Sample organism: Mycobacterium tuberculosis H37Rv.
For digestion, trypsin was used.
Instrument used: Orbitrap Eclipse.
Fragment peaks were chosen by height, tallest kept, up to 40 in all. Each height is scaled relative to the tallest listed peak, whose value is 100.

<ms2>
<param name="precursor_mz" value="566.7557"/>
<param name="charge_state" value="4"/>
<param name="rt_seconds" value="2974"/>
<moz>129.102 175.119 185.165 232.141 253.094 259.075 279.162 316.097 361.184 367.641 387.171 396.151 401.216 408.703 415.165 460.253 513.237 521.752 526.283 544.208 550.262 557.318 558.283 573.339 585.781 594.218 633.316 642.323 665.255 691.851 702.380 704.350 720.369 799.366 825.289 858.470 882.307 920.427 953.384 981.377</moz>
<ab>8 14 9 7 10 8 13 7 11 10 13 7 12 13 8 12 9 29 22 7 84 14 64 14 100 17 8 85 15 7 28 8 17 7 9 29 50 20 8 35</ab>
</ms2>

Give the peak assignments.
  175.119 y1
  401.216 y3
  557.318 y4
  279.162 y4^2
  408.703 y7^2
  521.752 y9^2
  550.262 y10^2
  585.781 y11^2
  642.323 y12^2
  691.851 y13^2
  720.369 y14^2
  253.094 b2
  594.218 b5
  665.255 b6
  825.289 b7
  882.307 b8
  981.377 b9
  799.366 y7-NH3
  513.237 y9-NH3^2
  633.316 y12-H2O^2
  953.384 a9

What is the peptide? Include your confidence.
DHPDEAC(cam)GVLAGPEGSDRPER (prob. 99%)
Probable second peptide in the scan: QM(ox)GVELVEGR, 2+, precursor 567.28. Ions: y2 232.141, y3 361.184, y4 460.253, y5 573.339, y6 702.380, y8 858.470